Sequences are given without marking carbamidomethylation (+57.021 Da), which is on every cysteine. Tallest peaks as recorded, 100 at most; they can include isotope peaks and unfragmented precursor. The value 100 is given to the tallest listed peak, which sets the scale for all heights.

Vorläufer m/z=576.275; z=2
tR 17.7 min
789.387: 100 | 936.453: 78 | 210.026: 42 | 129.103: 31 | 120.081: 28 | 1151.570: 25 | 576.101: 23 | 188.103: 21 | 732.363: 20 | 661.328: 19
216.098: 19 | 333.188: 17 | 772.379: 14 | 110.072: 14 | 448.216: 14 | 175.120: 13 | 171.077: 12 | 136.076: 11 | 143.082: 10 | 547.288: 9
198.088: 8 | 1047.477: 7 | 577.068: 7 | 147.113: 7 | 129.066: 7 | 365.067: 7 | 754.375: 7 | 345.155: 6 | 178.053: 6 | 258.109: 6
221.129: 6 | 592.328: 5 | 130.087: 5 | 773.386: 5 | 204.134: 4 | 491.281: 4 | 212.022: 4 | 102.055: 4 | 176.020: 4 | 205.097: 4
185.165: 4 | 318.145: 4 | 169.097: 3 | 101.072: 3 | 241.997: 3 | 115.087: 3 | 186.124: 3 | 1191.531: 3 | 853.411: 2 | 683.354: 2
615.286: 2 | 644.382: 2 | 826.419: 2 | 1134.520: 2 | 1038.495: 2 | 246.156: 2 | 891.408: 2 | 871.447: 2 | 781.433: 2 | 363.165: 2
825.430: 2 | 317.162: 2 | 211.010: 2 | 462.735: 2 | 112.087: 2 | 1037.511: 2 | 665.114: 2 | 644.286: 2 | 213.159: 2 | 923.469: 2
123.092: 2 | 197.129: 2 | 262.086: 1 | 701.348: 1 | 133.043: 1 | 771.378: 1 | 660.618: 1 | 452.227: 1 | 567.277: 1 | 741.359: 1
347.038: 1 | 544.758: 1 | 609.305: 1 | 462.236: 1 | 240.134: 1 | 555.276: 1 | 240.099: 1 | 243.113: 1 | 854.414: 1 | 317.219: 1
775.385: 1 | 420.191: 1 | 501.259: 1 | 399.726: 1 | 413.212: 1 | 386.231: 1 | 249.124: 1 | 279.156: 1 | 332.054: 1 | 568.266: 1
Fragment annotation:
789.387,y8
936.453,y9
120.081,imm. F
188.103,a2
732.363,y7
661.328,y6
216.098,b2
333.188,y3
448.216,y4
175.120,y1
547.288,y5
198.088,b2-H2O
129.066,internal GA
345.155,b3-H2O
221.129,internal TF-CO
205.097,internal FG
101.072,internal GA-CO
246.156,y2
363.165,b3
112.087,imm. R-NH3
1037.511,y10
771.378,y8-H2O
567.277,prec-H2O 2+
420.191,b4
249.124,internal TF
Peptide: NTFGANVDSAR
ID confidence: firm, 99%
Other candidates: none close
Modifications: none; Chemical formula: C47H74N16O18; Intensity explained: 52%; Bonds covered: 10 of 10; Precursor neutral mass: 1150.535 Da; Stretches of unproven order: none

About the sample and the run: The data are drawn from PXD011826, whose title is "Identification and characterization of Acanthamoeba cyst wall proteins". The sample was taken from Acanthamoeba castellanii str. Neff. Recorded for this sample: strain: Neff; material: purified mature cyst walls. The peptides result from digestion with trypsin.